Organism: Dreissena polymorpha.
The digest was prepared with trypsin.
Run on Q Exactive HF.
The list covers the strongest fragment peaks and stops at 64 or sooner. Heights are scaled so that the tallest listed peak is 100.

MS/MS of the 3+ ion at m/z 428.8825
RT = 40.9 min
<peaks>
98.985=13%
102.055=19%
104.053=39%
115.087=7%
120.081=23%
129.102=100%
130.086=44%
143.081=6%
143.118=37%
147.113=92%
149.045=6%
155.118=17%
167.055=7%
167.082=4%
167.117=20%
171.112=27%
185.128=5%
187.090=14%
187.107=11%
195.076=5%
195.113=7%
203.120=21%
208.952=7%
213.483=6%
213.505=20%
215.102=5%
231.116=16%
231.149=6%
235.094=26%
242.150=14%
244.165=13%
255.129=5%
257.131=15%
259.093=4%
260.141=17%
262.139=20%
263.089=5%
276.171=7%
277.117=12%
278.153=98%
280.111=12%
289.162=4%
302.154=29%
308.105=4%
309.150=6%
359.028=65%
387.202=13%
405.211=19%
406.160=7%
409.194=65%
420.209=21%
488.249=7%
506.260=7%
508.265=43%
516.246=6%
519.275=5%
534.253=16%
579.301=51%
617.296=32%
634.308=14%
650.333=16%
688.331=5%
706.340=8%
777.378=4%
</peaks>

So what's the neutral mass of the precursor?
Take the m/z, subtract 1.00728, multiply what remains by 3, and you get 1283.626 Da.

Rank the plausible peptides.
KFEETAAVMMK 99%

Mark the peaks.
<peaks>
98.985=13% ?
102.055=19% immonium E
104.053=39% immonium M
115.087=7% internal AA-CO
120.081=23% immonium F
129.102=100% y1-H2O
130.086=44% y1-NH3
143.081=6% internal AA
143.118=37% internal AV-CO
147.113=92% y1
149.045=6% ?
155.118=17% ?
167.055=7% ?
167.082=4% ?
167.117=20% ?
171.112=27% internal AV
185.128=5% ?
187.090=14% ?
187.107=11% ?
195.076=5% ?
195.113=7% ?
203.120=21% internal VM-CO
208.952=7% ?
213.483=6% ?
213.505=20% ?
215.102=5% ?
231.116=16% internal VM
231.149=6% ?
235.094=26% internal MM-CO
242.150=14% internal AAV
244.165=13% ?
255.129=5% ?
257.131=15% ?
259.093=4% internal EE
260.141=17% y2-H2O
262.139=20% ?
263.089=5% internal MM
276.171=7% b2
277.117=12% internal FE
278.153=98% y2
280.111=12% ?
289.162=4% ?
302.154=29% internal AVM
308.105=4% ?
309.150=6% b5-H2O^2+
359.028=65% ?
387.202=13% b3-H2O
405.211=19% b3
406.160=7% internal FEE
409.194=65% y3
420.209=21% ?
488.249=7% ?
506.260=7% a4
508.265=43% y4
516.246=6% b4-H2O
519.275=5% ?
534.253=16% b4
579.301=51% y5
617.296=32% b5-H2O
634.308=14% ?
650.333=16% y6
688.331=5% b6-H2O
706.340=8% b6
777.378=4% b7
</peaks>

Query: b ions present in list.
b2, b3, b4, b6 and b7.

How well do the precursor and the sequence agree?
Since the calculated m/z is 428.8824, the error works out to +0.2 ppm.

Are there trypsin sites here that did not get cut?
1 in total, after K1.

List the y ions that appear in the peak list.
y1, y2, y3, y4, y5 and y6.